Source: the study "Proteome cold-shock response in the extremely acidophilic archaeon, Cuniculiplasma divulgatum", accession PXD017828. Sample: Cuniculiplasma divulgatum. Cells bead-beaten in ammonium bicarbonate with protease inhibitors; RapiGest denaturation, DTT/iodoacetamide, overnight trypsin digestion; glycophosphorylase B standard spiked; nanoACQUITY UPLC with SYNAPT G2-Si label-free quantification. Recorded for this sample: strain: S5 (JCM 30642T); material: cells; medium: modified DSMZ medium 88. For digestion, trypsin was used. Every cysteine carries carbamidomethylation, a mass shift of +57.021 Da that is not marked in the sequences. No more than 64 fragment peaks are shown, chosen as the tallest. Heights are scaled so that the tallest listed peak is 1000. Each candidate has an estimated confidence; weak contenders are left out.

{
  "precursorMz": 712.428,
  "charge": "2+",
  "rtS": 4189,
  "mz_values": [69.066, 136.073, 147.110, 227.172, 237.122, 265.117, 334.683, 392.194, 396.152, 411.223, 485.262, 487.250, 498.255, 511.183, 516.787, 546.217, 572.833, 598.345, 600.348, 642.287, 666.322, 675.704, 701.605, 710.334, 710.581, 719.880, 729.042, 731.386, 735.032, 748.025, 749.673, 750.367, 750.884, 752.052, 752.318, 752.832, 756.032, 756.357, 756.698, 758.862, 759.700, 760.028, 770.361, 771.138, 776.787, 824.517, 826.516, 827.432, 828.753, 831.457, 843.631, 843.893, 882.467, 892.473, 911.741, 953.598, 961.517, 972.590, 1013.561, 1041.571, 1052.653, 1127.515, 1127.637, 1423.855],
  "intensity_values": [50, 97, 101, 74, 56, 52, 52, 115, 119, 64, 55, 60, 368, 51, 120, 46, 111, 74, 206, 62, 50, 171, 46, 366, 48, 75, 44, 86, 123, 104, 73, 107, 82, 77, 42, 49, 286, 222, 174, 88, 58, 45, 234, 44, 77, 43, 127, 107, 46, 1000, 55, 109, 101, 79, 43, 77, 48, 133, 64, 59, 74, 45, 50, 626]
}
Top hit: LLEEILIPSLQR, very likely
Modifications: none; Chemical formula: C65H114N16O19; Matched intensity: 15%; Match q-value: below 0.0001; From protein: Nucleoside-triphosphatase CPM_1188 (CPM_1188, A0A1N5V2H7); Location: 83-94; Measured neutral mass: 1422.841 Da; Order taken from the database: L1-E4, P8-R12
Fragment ions:
m/z 485.262: b4
m/z 598.345: b5
m/z 600.348: y5
m/z 824.517: b7
m/z 826.516: y7
m/z 1423.855: precursor